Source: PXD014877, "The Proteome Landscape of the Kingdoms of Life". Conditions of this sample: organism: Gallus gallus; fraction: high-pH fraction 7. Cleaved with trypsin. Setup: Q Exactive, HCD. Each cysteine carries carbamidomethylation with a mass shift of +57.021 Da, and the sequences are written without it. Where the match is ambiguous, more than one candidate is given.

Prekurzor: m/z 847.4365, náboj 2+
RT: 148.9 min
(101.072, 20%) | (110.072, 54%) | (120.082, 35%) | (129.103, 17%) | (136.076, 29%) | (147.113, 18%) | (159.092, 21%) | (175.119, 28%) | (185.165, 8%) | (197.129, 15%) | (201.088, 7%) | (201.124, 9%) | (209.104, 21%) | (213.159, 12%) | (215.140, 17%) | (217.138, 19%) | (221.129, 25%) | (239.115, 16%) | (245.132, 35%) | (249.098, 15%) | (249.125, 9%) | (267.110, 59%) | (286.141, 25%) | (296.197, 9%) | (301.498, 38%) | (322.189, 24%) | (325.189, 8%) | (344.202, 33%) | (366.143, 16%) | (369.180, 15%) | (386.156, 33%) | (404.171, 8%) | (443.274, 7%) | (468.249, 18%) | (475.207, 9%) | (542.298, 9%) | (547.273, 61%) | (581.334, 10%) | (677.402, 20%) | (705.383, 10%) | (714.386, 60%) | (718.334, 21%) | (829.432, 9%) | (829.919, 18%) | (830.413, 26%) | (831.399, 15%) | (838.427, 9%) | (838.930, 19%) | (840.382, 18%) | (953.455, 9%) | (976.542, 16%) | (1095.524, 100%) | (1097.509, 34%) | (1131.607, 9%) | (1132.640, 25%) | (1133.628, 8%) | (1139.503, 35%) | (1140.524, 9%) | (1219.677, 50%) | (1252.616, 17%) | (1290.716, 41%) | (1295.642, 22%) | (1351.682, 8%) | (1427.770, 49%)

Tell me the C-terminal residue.
The residue is arginine (R).

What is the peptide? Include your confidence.
HEHASGVLADIIEFR
Posterior probability: 0.99
Competing matches: none in contention

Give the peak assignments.
110.07 = immonium H | 120.08 = immonium F | 175.12 = y1 | 185.17 = VL-28 internal | 209.10 = HA internal | 213.16 = VL internal | 239.12 = a2 | 249.10 = b2-18 | 267.11 = b2 | 322.19 = y2 | 386.16 = b3-18 | 404.17 = b3 | 475.21 = b4 | 677.40 = y5 | 705.38 = y13-18^2 | 714.39 = y13^2 | 718.33 = b7 | 838.43 = prec-18^2 | 838.93 = prec-17^2 | 976.54 = y8 | 1132.64 = y10 | 1219.68 = y11 | 1290.72 = y12 | 1427.77 = y13

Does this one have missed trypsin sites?
Missed cleavages: none.

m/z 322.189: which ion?
m/z 322.189 = y2; the last 2 residues (FR), charge 1+.